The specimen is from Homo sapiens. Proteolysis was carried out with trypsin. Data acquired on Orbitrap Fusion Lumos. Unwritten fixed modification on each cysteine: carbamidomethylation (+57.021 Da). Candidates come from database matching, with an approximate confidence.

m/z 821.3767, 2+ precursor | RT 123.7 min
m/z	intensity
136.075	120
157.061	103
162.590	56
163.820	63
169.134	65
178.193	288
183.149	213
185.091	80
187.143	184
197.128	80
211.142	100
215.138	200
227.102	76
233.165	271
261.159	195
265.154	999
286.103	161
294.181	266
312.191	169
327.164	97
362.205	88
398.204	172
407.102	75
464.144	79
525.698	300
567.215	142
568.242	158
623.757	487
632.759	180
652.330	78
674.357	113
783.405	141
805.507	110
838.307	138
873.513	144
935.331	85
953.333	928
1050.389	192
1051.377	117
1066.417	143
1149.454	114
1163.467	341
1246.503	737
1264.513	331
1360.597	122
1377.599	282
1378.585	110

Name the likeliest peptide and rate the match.
SSECMKDDPITLFV
Estimated confidence: 0.99

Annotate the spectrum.
y2 = 265.154; b8 = 953.333; b11-H2O = 1246.503; b11-H2O^2+ = 623.757; b10 = 1163.467; b11 = 1264.513; b9^2+ = 525.698; b12 = 1377.599; int. LF-CO = 233.165; int. PIT-H2O = 294.181; int. PI-CO = 183.149; int. IT = 215.138; int. LF = 261.159; b9 = 1050.389; int. IT-CO = 187.143; b11^2+ = 632.759; int. PIT = 312.191; b3-H2O = 286.103; b7 = 838.307; b2-H2O = 157.061; int. PI = 211.142; int. TLF = 362.205; b8-H2O = 935.331; int. IT-H2O = 197.128; b4 = 464.144

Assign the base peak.
Ion: y2. m/z: 265.154. Corresponds to the last 2 residues (FV), charge 1+.